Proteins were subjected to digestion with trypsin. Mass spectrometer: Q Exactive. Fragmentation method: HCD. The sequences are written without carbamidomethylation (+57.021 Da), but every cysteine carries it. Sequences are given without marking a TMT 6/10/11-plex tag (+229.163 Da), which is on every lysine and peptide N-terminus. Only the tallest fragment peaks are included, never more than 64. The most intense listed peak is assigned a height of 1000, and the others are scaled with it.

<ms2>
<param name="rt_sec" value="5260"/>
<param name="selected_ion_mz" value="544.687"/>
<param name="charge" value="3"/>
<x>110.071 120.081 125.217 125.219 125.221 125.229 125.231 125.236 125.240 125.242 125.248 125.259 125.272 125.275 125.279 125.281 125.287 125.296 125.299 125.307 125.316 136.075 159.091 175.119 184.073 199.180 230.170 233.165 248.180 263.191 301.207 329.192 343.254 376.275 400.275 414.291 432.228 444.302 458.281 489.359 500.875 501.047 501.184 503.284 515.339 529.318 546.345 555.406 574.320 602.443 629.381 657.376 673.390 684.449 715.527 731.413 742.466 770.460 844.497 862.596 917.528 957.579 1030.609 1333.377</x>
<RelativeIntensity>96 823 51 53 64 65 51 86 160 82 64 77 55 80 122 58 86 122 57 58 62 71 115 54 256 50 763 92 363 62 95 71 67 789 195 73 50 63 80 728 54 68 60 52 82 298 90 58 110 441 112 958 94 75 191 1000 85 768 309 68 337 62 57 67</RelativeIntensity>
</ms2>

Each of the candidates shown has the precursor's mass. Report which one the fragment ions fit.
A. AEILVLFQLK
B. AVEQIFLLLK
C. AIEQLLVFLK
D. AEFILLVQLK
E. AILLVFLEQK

B: AVEQIFLLLK. Count the b and y ions that match: 3 for A, 12 for B, 4 for C, 3 for D and 3 for E.

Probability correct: 0.99
Peak labels: {"immonium F": 120.08, "intact tag": 230.17, "b1": 301.21, "y1": 376.28, "b2": 400.28, "y2": 489.36, "b3": 529.32, "y3": 602.44, "a4": 629.38, "b4": 657.38, "y4": 715.53, "a5": 742.47, "b5": 770.46, "y5": 862.60, "b6": 917.53, "b7": 1030.61}